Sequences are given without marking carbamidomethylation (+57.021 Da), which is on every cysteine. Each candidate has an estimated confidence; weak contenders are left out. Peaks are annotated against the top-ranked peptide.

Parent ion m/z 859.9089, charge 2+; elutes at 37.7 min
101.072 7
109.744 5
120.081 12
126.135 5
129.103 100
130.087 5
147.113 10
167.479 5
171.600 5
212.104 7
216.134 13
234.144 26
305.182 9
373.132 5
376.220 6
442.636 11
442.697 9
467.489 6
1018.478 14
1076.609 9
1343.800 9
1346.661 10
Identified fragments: 129.10 is y1-H2O | 234.14 is y2 | 216.13 is y2-H2O | 120.08 is Imm-F | 147.11 is y1 | 305.18 is y3 | 101.07 is Imm-Q | 376.22 is y4 | 130.09 is y1-NH3
Proposed peptide: LSKDEQFSTCFAASK
Probability correct: 90%
Alternative assignments: none in contention
Share of listed intensity explained: 65%; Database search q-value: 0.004; Protein match: Methyl-accepting transducer domain-containing protein (HMPREF9195_01972, A0AA87NPC6); Protein positions: 97-111

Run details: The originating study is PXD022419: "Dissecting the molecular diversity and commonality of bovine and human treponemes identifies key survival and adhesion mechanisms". Digestion protease: trypsin. MS used: Q Exactive.